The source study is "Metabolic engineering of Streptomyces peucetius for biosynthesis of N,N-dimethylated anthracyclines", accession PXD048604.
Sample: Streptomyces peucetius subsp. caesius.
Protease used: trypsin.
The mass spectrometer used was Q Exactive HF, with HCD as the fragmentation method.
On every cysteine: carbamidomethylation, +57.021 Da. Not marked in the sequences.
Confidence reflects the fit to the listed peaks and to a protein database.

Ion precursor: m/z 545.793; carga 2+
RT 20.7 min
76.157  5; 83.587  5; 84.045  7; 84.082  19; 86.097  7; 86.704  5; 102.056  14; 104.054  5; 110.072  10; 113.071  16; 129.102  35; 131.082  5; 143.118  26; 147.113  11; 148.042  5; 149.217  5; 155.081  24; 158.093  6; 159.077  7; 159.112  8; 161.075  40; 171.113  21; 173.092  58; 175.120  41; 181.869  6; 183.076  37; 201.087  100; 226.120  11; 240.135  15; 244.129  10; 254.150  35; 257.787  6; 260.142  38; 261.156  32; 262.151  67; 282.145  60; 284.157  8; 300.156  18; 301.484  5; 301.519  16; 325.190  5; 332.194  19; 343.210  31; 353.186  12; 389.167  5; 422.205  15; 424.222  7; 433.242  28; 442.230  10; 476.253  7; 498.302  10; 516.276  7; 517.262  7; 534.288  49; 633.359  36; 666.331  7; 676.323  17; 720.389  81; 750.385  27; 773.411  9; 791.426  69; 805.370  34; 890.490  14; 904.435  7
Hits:
1) EAVASVTTANK: confident
Matched intensity: 58% | Bonds covered: 9 of 10 | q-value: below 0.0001 | Residues whose order the peaks leave open: E1-A2
Annotation:
  84.045 Imm-E-H2O
  84.082 Imm-K-NH3
  102.056 a1
  129.102 y1-H2O
  131.082 internal AS-CO
  143.118 internal AV-CO
  147.113 y1
  159.077 internal AS
  171.113 internal AV
  173.092 a2
  183.076 b2-H2O
  201.087 b2
  244.129 y2-NH3
  261.156 y2
  282.145 b3-H2O
  300.156 b3
  332.194 y3
  353.186 b4-H2O
  433.242 y4
  516.276 y5-H2O
  517.262 y5-NH3
  534.288 y5
  633.359 y6
  720.389 y7
  773.411 y8-H2O
  791.426 y8
  890.490 y9